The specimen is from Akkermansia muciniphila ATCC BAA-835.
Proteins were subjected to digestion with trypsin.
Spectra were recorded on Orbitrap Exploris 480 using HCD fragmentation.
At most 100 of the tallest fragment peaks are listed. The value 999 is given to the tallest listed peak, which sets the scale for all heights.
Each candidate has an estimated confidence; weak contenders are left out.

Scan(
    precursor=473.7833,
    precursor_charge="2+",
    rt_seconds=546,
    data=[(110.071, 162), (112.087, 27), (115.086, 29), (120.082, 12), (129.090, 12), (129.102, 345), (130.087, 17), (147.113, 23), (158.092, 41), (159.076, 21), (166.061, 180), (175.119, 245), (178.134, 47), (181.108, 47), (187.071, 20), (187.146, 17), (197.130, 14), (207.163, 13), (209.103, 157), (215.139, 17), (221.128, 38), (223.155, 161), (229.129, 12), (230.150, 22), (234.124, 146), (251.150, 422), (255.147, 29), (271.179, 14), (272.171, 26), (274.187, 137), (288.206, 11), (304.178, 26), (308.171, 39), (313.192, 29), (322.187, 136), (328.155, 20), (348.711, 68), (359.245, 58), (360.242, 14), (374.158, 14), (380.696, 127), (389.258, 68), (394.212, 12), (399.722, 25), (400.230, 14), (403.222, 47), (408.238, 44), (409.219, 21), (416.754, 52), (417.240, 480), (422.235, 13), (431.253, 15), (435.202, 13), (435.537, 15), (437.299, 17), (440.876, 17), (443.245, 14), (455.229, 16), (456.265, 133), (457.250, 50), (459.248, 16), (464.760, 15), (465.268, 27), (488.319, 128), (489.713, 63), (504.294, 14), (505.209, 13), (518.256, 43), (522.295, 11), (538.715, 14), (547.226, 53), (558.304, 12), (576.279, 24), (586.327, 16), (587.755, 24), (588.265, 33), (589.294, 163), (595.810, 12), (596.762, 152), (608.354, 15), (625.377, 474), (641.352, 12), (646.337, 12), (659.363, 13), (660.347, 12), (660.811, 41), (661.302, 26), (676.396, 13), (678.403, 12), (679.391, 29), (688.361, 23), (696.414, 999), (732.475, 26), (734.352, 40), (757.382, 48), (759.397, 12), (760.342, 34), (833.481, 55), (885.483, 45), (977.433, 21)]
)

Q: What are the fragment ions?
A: [(175.119, "y_1 +R"), (288.206, "y_2 +I"), (488.319, "y_4 +VT"), (625.377, "y_5 +H"), (313.192, "y_5++"), (696.414, "y_6 +A"), (348.711, "y_6++"), (833.481, "y_7 +H"), (417.240, "y_7++"), (251.150, "b_2 +LH"), (322.187, "b_3 +A"), (459.248, "b_4 +H"), (659.363, "b_6 +VT"), (158.092, "y_1-NH3"), (271.179, "y_2-NH3"), (608.354, "y_5-NH3"), (678.403, "y_6-H2O"), (679.391, "y_6-NH3"), (408.238, "y_7-H2O++"), (304.178, "b_3-H2O"), (641.352, "b_6-H2O"), (223.155, "a_2"), (431.253, "a_4"), (465.268, "precursor-NH3++"), (181.108, "HA-CO internal"), (187.146, "TI-CO internal"), (197.130, "TI-H2O internal"), (209.103, "HA internal"), (215.139, "TI internal"), (308.171, "AHV internal"), (409.219, "AHVT internal"), (110.071, "imm(H)"), (112.087, "imm(R-NH3)")]

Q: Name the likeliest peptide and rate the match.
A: LHAHVTIR (confident)
Further peaks fit a co-eluting peptide: TKSKCDAVAEDVR (3+), giving b_2 230.150, y_2 274.187, y_4 518.256, y_5 589.294, y_6 688.361, b_7 734.352, y_7 759.397, y_9 977.433